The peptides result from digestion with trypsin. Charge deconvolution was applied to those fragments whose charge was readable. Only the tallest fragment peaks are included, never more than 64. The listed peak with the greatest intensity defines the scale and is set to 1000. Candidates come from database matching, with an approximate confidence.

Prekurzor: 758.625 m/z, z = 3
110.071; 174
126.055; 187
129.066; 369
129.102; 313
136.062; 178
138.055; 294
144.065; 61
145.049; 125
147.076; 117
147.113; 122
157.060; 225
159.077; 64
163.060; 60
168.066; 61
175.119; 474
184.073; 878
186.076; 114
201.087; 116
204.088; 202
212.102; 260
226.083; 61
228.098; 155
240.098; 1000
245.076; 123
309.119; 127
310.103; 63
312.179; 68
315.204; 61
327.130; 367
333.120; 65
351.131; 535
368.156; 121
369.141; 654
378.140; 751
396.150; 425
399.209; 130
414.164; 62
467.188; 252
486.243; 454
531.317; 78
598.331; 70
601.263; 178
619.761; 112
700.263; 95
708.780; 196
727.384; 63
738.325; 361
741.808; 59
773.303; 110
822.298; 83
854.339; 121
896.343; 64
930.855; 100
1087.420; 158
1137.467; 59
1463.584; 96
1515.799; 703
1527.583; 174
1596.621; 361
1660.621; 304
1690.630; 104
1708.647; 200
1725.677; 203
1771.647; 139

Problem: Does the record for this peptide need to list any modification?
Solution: Yes, cyclisation to pyroglutamate on the N-terminus and oxidation on M13.

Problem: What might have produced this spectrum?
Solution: (pyro)-QQSSAEDENTNSM(ox)DHDSSHR
Probability: 99%

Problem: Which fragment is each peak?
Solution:
ion	m/z
immonium H	110.07
int SA	159.08
y1	175.12
int AE	201.09
a2	212.10
b2	240.10
int ED	245.08
b3-H2O	309.12
b3-NH3	310.10
y2	312.18
b3	327.13
b4-H2O	396.15
y3	399.21
b4	414.16
b5-H2O	467.19
y4	486.24
y5	601.26
y12-NH3(2+)	700.26
y12(2+)	708.78
y6	738.33
y13(2+)	773.30
y14-NH3(2+)	822.30
y16(2+)	930.86
y9	1087.42
y10-CH4SO	1137.47
y13-H2O	1527.58
y14-CH4SO	1596.62
y14	1660.62
y15-CH4SO	1725.68
y15-H2O	1771.65